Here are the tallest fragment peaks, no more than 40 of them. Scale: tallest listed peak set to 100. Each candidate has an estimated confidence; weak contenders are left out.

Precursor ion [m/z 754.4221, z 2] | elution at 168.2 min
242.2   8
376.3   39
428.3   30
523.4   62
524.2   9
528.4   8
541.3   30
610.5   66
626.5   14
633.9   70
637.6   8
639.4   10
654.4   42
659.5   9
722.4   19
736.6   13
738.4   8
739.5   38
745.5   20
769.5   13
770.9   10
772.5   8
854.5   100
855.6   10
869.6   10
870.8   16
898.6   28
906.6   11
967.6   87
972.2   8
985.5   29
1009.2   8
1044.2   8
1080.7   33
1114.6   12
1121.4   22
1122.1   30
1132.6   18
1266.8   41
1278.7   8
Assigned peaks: 376.3 -> y1 | 523.4 -> y2 | 610.5 -> y3 | 739.5 -> y4 | 854.5 -> y5 | 967.6 -> y6 | 1080.7 -> y7 | 1266.8 -> y8 | 633.9 -> y8++ | 242.2 -> b2 | 428.3 -> b3 | 541.3 -> b4 | 654.4 -> b5 | 769.5 -> b6 | 898.6 -> b7 | 985.5 -> b8 | 1132.6 -> b9 | 722.4 -> y4-NH3 | 1114.6 -> b9-H2O | 626.5 -> a5 | 745.5 -> p-H2O++ | 855.6 -> y5 iso1
Potential peptides: {"LQWLLDESFK[TMT6plex]": 0.99}
Modified residues: a TMT 6/10/11-plex tag on K10
Bonds covered: 8 of 9
Protein: Endoplasmic reticulum aminopeptidase 1 (ERAP1, Q9NZ08)

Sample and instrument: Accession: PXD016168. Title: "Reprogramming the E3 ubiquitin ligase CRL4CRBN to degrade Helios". Species sampled: Homo sapiens. Recorded for this sample: run type: fraction series; strain: Jurkat; material: cells; health: T-cell acute lymphoblastic leukemia cell line; time: 4 hours; tmt channels: vehicle (DMSO) x3, ALV1 1 µM, ALV2 1 µM; fraction: 8. The protease here was trypsin. Instrument: Orbitrap Fusion Lumos, CID. Fragment m/z values are accurate only to about 0.5.